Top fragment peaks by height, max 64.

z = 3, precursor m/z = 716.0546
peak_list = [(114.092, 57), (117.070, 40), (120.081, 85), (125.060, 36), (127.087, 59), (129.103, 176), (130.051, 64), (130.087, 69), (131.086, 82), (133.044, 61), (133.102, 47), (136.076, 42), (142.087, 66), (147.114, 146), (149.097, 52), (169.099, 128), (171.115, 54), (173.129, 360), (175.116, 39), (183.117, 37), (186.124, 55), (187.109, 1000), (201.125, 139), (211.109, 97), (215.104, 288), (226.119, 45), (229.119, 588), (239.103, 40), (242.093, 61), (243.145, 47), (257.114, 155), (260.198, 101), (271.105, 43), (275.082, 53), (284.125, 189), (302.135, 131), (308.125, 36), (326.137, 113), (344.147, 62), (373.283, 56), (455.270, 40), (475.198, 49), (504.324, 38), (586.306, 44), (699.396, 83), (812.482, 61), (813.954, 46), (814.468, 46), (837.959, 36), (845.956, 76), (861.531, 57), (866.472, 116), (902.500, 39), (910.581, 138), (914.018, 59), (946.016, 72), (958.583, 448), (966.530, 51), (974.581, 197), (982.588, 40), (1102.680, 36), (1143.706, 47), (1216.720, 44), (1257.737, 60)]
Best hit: DVSLGGC(cam)SLNK(cam)PPFLMLLK, probability 0.90
Calculated monoisotopic mass: 2145.1326 Da; Precursor mass error: +4.4 ppm; Share of listed intensity explained: 57%; Cleavages seen: 12 of 18; Precursor neutral mass: 2145.142 Da; Stretches of unproven order: D1-V2, G6-L9, P13-L15
Fragment matches:
187.109	a2
958.583	y8
173.129	internal SL-CO
215.104	b2
284.125	b3-H2O
129.103	y1-H2O
147.114	y1
201.125	internal SL
302.135	b3
866.472	y15^2
260.198	y2
120.081	F immonium
699.396	internal PPFLML
130.087	y1-NH3
133.044	C(cam) immonium
1257.737	y10
861.531	y7
373.283	y3
171.115	internal LG
275.082	internal GGC(cam)
966.530	y17^2
475.198	internal C(cam)SLN
1143.706	y9
586.306	internal PPFLM
455.270	internal PPFL
504.324	y4
837.959	y14^2

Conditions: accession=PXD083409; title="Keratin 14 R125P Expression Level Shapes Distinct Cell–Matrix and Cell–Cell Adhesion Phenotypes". This one is from Homo sapiens. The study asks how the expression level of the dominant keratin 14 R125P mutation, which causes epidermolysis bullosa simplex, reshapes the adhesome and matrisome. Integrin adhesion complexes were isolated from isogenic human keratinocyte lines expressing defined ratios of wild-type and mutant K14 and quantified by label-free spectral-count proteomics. Experimental condition: material: integrin adhesion complexes from keratinocytes; time: 72 h culture; extract: DTBP-crosslinked integrin adhesion complex isolation, in-gel trypsin digestion. Protein digestion was performed with trypsin. The mass spectrometer was Q Exactive HF.